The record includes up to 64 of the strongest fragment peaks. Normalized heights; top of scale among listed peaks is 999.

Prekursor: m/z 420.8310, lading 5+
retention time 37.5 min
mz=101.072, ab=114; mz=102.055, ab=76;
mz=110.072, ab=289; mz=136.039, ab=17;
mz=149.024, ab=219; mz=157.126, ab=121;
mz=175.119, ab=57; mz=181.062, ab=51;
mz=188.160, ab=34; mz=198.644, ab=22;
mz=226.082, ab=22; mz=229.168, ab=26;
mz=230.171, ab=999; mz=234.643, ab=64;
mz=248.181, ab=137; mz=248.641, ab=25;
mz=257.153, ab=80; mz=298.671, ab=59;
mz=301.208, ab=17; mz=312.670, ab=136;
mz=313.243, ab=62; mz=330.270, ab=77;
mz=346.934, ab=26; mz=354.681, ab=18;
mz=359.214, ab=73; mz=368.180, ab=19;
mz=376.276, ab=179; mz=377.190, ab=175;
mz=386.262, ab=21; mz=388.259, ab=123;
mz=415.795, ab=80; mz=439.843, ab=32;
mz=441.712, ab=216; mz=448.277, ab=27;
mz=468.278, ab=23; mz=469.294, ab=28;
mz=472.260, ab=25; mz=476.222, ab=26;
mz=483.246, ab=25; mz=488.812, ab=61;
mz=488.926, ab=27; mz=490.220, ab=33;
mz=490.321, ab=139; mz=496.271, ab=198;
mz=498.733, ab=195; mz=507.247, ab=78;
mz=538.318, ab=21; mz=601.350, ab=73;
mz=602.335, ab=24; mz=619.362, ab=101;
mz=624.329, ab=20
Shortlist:
#1 (+229.16)-EHQEENQK(+229.16)ENK(+229.16) (very high)
Formula: C80[13C]12H149N22[15N]3O30 | Calculated monoisotopic mass: 2099.1216 Da | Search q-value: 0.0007 | Measured neutral mass: 2099.119 Da | Order not shown by the fragments: none
Peak assignments:
376.276,y1
490.321,y2
619.362,y3
488.812,y4++
359.214,b1
496.271,b2
248.641,b2++
624.329,b3
312.670,b3++
377.190,b4++
441.712,b5++
498.733,b6++
601.350,y3-H2O
602.335,y3-NH3
368.180,b4-H2O++
490.220,b6-NH3++
468.278,a2
101.072,imm Q
102.055,imm E
110.072,imm H
230.171,cleaved tag

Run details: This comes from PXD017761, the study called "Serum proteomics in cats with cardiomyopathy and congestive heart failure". Organism(s): Felis catus. Recorded for this sample: material: serum. Proteins were subjected to digestion with trypsin. Mass spectrometer: Q Exactive.